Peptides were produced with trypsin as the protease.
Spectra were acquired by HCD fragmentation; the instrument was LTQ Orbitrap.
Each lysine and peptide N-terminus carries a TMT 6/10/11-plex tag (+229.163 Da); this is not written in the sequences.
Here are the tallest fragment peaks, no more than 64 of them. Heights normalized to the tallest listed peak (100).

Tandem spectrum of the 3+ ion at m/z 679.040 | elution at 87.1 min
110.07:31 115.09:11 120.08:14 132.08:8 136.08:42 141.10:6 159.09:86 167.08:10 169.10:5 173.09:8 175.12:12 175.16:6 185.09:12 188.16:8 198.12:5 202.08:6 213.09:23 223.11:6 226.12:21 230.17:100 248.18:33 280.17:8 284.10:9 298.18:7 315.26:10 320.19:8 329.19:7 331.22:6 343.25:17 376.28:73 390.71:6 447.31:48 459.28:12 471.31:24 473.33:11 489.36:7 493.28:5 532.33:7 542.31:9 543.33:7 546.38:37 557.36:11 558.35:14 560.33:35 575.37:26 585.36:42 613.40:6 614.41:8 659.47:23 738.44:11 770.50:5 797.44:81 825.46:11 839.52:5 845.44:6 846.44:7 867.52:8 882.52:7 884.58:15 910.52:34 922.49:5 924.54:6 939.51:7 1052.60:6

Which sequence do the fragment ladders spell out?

The precursor m/z of 679.040 at charge 3+ translates to a neutral mass of 2034.098 Da.

y ladder (C-terminus first), start = water + proton (19.018):
y1 376.28: +357.26 = K(+229.16)
y2 447.31: +71.03 = A
y3 575.37: +128.06 = Q
y4 738.44: +163.07 = Y
y5 825.46: +87.02 = S
y6 939.51: +114.05 = N
From the final y ion to the whole peptide (MH+): 1095.60 = a gap of unknown composition

b ions read from the N-terminal end; the starting point is a proton (1.007):
b1 343.25: +342.24 = L/I with the terminal +229.16
b2 471.31: +128.06 = Q
b3 585.36: +114.05 = N
b5 797.44: +212.08 = a gap that may be D + P (this step gives no order)
b6 910.52: +113.08 = L/I

From b 910.52, y 939.51 and the neutral mass: 186.08 = W

What the steps support is LQN[gap 212.08]LWNSYQAK; they leave the rest open. Any L could be I.

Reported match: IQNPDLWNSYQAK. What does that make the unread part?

Gap 212.08 -> PD (212.080)
Peptide mass: 2034.094 Da (calculated).

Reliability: 99%
Peaks accounted for:
136.08: Y immonium
159.09: W immonium
185.09: internal PD-CO
202.08: internal NS
213.09: internal PD
230.17: intact tag
315.26: a1
343.25: b1
376.28: y1
447.31: y2
471.31: b2
557.36: a3
558.35: y3-NH3
575.37: y3
585.36: b3
738.44: y4
797.44: b5
825.46: y5
882.52: a6
910.52: b6
922.49: y6-NH3
939.51: y6
Another precursor seems to contribute: TQTPPLGQTPQLGLK, 3+, precursor 679.74. Ions: b2 459.28, y2 489.36, y3 546.38, b3 560.33, y4 659.47, b6 867.52, y6 884.58, b7 924.54, b8 1052.60